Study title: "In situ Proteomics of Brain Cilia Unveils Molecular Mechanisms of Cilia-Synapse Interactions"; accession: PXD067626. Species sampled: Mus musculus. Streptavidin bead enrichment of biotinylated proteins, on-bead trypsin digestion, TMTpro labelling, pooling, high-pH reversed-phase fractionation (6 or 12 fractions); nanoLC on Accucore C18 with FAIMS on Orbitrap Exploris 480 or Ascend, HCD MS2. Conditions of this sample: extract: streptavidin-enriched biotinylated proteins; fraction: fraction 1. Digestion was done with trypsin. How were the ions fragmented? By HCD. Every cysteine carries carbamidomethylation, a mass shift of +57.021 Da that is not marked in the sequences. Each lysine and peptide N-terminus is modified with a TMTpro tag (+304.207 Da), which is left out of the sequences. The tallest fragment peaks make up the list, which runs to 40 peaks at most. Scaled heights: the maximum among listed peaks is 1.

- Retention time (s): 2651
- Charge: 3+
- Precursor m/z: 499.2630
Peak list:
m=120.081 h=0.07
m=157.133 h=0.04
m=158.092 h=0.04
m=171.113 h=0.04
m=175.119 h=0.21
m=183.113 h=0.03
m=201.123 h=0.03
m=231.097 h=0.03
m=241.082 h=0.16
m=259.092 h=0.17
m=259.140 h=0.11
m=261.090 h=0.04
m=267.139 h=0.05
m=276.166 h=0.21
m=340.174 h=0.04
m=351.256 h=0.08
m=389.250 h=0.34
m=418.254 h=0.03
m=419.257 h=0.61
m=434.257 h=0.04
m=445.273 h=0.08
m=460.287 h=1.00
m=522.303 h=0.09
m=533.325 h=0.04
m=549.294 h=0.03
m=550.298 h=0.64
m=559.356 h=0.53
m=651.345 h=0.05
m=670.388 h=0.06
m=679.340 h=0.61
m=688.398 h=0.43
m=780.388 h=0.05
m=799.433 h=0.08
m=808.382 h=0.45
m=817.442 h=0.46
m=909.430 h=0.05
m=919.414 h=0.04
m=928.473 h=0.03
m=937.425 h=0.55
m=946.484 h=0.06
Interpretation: NMEEEVAITR - almost certain
Formula: C56[13C]7H107N15[15N]2O22S; Theoretical neutral mass: 1494.7673 Da; Intensity explained: 93%; Source protein: 2-oxoglutarate dehydrogenase complex component E1 (Ogdh, Q60597); Protein's organism: Mus musculus; Order taken from the database: none
Annotated peaks:
y4	460.287
b2	550.298
b3	679.340
b1	419.257
b5	937.425
y5	559.356
y7	817.442
b4	808.382
y6	688.398
y3	389.250
y2	276.166
y1	175.119
internal EE	259.092
internal EE-H2O	241.082
y2-NH3	259.140
a2	522.303
y7-H2O	799.433
y6-H2O	670.388
y8	946.484
a5	909.430
a4	780.388
a3	651.345
b5-H2O	919.414
internal ME	261.090
y1-NH3	158.092
internal VA	171.113
y8-H2O	928.473
internal EE-CO	231.097